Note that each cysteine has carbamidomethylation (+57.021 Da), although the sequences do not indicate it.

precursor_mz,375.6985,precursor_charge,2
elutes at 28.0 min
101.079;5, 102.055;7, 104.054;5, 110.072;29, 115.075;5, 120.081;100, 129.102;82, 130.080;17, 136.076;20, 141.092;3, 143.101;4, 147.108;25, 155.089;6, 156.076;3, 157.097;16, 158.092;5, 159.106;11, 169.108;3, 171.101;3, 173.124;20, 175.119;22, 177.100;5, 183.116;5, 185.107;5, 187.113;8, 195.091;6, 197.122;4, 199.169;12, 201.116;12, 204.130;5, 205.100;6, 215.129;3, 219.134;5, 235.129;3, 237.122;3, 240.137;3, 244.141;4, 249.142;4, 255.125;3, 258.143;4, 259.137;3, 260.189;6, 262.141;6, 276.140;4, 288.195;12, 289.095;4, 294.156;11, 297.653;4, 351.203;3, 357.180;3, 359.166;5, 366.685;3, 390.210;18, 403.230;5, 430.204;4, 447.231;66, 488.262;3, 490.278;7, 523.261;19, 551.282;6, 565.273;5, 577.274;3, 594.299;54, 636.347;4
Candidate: GVAYNAR
Confidence: fair
Peak assignments:
| m/z | ion |
|---|---|
| 129.102 | a2 |
| 136.076 | imm Y |
| 157.097 | b2 |
| 158.092 | y1-NH3 |
| 175.119 | y1 |
| 297.653 | y5++ |
| 523.261 | y4 |
| 577.274 | y5-NH3 |
| 594.299 | y5 |

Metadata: The sample derives from Homo sapiens. Sample conditions: material: saliva. Proteins were proteolysed with trypsin. Spectra were acquired on Q Exactive.